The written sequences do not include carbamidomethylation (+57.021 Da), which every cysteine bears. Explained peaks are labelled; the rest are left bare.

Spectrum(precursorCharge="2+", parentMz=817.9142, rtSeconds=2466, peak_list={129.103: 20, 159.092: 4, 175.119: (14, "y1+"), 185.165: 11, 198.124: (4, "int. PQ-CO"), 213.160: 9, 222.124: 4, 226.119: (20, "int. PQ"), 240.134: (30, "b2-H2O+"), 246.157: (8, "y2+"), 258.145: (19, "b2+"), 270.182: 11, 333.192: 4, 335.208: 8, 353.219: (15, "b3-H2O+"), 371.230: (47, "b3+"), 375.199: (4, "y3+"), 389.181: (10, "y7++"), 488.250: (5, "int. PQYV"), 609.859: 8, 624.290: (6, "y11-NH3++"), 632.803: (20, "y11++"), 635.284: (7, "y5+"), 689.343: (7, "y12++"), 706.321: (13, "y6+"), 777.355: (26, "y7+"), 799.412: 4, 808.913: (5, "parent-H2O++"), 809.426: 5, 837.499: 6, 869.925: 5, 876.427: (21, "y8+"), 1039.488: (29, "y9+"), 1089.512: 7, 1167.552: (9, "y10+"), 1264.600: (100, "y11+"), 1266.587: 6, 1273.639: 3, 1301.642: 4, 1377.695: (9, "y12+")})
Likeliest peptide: EKLPQYVAAMEEAR (confident, 99%)
Formula: C71H115N19O23S
Calculated monoisotopic mass: 1633.8134 Da
Error: +0.3 ppm
Intensity explained: 78%
Bond coverage: 11 of 13
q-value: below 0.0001
Source protein: Dioxygenase hydroxylase component alpha subunit (FRAAL3402, Q0RKB2)
Organism: Frankia alni
Observed mass: 1633.814 Da
Residues whose order the peaks leave open: E1-K2, M10-E11

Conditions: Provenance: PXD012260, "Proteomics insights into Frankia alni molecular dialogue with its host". Organism(s): Frankia alni ACN14a. Conditions of this sample: strain: ACN14a. The protease used was trypsin. Source instrument: Q Exactive.